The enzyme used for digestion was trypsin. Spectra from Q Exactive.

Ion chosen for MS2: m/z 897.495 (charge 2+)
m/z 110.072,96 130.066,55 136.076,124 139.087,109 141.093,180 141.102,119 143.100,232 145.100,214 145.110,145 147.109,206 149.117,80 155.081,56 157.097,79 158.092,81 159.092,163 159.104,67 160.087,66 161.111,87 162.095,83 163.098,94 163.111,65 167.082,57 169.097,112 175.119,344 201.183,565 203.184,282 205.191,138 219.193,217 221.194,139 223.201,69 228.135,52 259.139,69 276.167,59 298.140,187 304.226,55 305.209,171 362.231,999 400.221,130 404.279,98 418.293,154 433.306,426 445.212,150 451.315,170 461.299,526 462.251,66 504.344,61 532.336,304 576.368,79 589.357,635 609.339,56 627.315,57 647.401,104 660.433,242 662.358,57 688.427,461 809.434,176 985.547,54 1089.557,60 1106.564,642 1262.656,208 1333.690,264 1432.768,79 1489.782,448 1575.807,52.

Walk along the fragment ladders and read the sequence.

The neutral mass is 1792.975 Da for the 2+ precursor at m/z 897.495.

y ions in order from the C-terminus, measured from water plus a proton (19.018):
y1 175.119: +156.101 = R
y2 276.167: +101.048 = T
y3 462.251: +186.084 = W
y5 662.358: +200.107 = tentatively L/I + S, or T + V, order unknown
y6 809.434: +147.076 = F
y? 1106.564: +297.130 = a gap, not read here
y? 1262.656: +156.092 = tentatively R, or G + V, order unknown
y? 1333.690: +71.034 = A
y? 1432.768: +99.078 = V
End of the y ladder to MH+: 361.21 = G with the terminal +304.21

b series from the N-terminal end, starting value H+ (1.007):
b1 362.231: +361.224 = G with the terminal +304.21
b2 461.299: +99.068 = V
b3 532.336: +71.037 = A
b4 589.357: +57.021 = G
b5 688.427: +99.070 = V
b? 985.547: +297.120 = a gap, not read here

Together the steps give (itraq8)-GVAGV{297.120}F{200.107}WTR, with each open stretch written as its mass.

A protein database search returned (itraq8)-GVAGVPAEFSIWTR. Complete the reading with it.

297.120 Da is PAE, whose residues add up to 297.132.
200.107 Da is SI, whose residues add up to 200.116.
The peptide's calculated mass is 1792.978 Da.

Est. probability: 0.99
Matched peaks:
mz,ion
175.119,y(1)
276.167,y(2)
462.251,y(3)
662.358,y(5)
809.434,y(6)
1106.564,y(9)
1262.656,y(11)
1333.690,y(12)
1432.768,y(13)
362.231,b(1)
461.299,b(2)
532.336,b(3)
589.357,b(4)
688.427,b(5)
985.547,b(8)
158.092,y(1)-NH3
259.139,y(2)-NH3
445.212,y(3)-NH3
1089.557,y(9)-NH3
433.306,a(2)
504.344,a(3)
660.433,a(5)
141.102,int. PA-CO
157.097,int. GV
169.097,int. PA
228.135,int. VAG
298.140,int. PAE
159.092,Imm-W